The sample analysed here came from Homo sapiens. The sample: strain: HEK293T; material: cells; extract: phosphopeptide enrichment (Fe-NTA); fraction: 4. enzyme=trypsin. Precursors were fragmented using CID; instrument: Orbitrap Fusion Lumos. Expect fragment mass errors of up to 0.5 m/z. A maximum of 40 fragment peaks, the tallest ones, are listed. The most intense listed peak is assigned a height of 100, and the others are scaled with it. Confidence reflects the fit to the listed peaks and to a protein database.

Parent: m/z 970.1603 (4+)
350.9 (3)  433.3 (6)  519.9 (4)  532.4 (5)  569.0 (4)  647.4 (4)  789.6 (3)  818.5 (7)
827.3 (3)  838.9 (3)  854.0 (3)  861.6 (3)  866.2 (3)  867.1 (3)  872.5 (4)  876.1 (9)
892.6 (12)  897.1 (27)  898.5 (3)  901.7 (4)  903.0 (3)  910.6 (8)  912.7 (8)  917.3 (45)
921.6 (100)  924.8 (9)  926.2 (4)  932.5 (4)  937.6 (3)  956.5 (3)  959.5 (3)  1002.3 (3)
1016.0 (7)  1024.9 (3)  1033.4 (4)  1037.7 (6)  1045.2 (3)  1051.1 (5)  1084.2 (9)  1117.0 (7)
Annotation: 433.3 -> y2 +GK[TMT6plex] | 532.4 -> y3 +V | 647.4 -> y4 +D | 924.8 -> y14 2+ | 1037.7 -> y16 2+ +LL | 350.9 -> b2 2+ +[TMT6plex]-K[TMT6plex]L | 569.0 -> b6 2+ | 903.0 -> b11 2+ | 959.5 -> b12 2+ +L | 1016.0 -> b13 2+ +L | 872.5 -> y6-H2O | 818.5 -> y13-H3PO4 2+ | 519.9 -> b6-H3PO4 2+ | 789.6 -> b10-H3PO4 2+ | 910.6 -> b12-H3PO4 2+
Assignment: [TMT6plex]-K[TMT6plex]LPGS[Phospho]DS[Phospho]ENEELLNGHAS[Phospho]DS[Phospho]ENEDVGK[TMT6plex] (0.90)
Formula: C140[13C]12H248N37[15N]3O69P4; Precursor mass error: -7.0 ppm; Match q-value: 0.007; Protein match: Protein IWS1 homolog (IWS1, Q96ST2); Order not fixed by the main ion series: K1-L2, P3-D6, S7-E11, N14-E23, G26-K27